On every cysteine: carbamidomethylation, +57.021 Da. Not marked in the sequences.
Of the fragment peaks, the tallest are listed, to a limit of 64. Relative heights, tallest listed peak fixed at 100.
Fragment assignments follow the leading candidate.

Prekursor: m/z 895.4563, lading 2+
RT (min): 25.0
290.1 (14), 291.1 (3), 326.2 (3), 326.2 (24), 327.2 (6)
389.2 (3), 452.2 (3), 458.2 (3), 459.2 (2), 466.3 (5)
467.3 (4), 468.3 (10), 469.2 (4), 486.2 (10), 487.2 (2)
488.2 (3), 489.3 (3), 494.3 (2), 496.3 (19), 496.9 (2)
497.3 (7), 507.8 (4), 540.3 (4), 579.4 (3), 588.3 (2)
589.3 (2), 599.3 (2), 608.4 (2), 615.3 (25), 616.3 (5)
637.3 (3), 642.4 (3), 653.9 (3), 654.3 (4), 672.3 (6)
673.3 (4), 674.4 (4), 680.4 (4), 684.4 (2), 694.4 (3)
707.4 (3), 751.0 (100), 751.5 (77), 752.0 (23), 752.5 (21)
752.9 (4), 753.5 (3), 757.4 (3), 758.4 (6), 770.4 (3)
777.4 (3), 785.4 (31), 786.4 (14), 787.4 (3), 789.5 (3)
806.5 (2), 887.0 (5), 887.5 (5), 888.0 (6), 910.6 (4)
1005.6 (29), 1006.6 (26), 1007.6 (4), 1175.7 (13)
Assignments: [(466.3, "y4"), (579.4, "y5"), (680.4, "y6"), (1005.6, "y9"), (1175.7, "y11"), (751.0, "y14²⁺"), (290.1, "b2"), (486.2, "b4"), (615.3, "b5"), (672.3, "b6"), (785.4, "b7"), (777.4, "y7-H2O"), (468.3, "b4-H2O"), (654.3, "b6-H2O"), (458.2, "a4"), (757.4, "a7"), (487.2, "b4+i"), (616.3, "b5+i"), (786.4, "b7+i")]
Top candidate: CQ(+0.98)PVEGLPLDTLFTAK, very strong, 98%
PTMs: deamidation on Q2
Monoisotopic mass: 1788.8968 Da
Precursor mass error: +0.7 ppm
Share of listed intensity explained: 47%
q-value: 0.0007
Source protein: Diacylglycerol pyrophosphate phosphatase 1 (DPP1, Q05521)
Residues: 132-147
Protein's organism: Saccharomyces cerevisiae
Order not fixed by the main ion series: C1-Q2, P3-V4, P8-D10, F13-K16

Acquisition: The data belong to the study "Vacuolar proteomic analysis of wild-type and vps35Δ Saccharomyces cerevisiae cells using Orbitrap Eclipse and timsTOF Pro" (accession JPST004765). Sample from Saccharomyces cerevisiae. The digesting enzyme was trypsin. Fragment m/z values are accurate only to about 0.5.